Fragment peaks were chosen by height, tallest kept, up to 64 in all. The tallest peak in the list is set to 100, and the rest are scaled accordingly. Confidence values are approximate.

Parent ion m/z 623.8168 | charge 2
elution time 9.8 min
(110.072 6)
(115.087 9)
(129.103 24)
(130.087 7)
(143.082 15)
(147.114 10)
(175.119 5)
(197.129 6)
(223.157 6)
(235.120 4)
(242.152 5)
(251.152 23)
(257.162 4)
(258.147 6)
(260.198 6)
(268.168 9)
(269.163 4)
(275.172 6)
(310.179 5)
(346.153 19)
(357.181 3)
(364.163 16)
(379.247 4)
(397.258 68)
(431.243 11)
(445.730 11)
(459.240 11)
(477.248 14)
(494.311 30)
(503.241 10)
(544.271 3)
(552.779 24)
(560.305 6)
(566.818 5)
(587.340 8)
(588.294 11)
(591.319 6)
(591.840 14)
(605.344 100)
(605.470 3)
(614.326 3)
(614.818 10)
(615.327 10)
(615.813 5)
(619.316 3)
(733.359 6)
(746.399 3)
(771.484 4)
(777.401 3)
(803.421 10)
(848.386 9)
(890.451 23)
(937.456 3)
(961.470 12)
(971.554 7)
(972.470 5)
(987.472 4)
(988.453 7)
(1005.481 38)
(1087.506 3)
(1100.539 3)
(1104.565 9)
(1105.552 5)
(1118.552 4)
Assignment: AAVDSGWREQK (secure)
PTMs: none
Calculated monoisotopic mass: 1245.6102 Da
Error: +7.1 ppm
Explained intensity: 34%
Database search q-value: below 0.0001
Observed mass: 1245.619 Da
Order not shown by the fragments: W7-E9
Peak identities:
a2 115.09
y1-H2O 129.10
y1-NH3 130.09
b2 143.08
y1 147.11
b3 242.15
y2-H2O 257.16
y2-NH3 258.15
y2 275.17
b4 357.18
y7++ 445.73
y8++ 503.24
y9-NH3++ 544.27
y9++ 552.78
y10++ 588.29
prec-H2O++ 614.82
y5 746.40
y6 803.42
y7 890.45
b9 972.47
y8-H2O 987.47
y8-NH3 988.45
y8 1005.48

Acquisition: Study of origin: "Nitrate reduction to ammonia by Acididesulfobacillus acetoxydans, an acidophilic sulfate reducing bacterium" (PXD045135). Sample organism: Acididesulfobacillus acetoxydans. Experimental condition: strain: DSM 29876; material: cells; medium: anoxic basal medium with glycerol and yeast extract; time: mid-exponential phase; treatment: sulfate as electron acceptor (20 mM sulfate). Proteolytic enzyme: trypsin. Instrument used: Orbitrap Exploris 480. Fragmentation used: HCD.